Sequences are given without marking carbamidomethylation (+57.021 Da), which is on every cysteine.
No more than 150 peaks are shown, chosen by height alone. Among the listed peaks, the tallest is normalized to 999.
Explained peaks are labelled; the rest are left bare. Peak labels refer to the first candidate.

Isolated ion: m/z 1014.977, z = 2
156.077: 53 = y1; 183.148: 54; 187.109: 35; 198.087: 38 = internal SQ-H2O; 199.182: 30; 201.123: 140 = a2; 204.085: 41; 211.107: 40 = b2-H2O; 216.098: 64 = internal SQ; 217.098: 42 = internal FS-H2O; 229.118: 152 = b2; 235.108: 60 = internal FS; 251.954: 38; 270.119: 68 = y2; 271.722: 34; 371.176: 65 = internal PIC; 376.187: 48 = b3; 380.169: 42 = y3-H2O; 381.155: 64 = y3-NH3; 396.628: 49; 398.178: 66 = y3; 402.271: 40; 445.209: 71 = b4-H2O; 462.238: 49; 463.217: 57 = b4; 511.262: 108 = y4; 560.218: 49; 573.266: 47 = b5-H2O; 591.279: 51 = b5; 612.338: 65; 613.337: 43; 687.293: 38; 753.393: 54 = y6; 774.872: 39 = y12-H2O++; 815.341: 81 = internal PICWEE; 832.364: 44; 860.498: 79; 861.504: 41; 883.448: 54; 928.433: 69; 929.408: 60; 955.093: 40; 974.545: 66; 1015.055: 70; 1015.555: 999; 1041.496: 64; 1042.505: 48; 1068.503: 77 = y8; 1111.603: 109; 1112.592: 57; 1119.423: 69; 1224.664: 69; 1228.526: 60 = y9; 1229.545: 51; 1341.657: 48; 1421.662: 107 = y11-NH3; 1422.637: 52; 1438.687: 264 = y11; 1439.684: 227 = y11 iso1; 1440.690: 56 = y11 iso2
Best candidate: EVFSQPICWEELLQNH (confidence 0.99)
Modifications: only the fixed ones | Formula: C91H133N23O28S | Bond coverage: 11 of 15 | Protein: Striatin-interacting protein 2 (STRIP2, Q9ULQ0) | Organism: Homo sapiens | Precursor neutral mass: 2027.939 Da

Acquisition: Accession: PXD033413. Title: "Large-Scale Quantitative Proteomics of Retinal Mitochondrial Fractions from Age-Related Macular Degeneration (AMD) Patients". The sample material stems from Homo sapiens. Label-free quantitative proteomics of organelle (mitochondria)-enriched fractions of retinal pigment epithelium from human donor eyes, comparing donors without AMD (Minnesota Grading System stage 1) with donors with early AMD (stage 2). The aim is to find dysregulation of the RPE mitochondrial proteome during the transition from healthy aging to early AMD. Sample conditions: material: retinal pigment epithelium, organelle-enriched fraction; clinical group: early AMD (Minnesota Grading System stage 2). Protease used: trypsin. For these measurements the instrument was Orbitrap Fusion Lumos.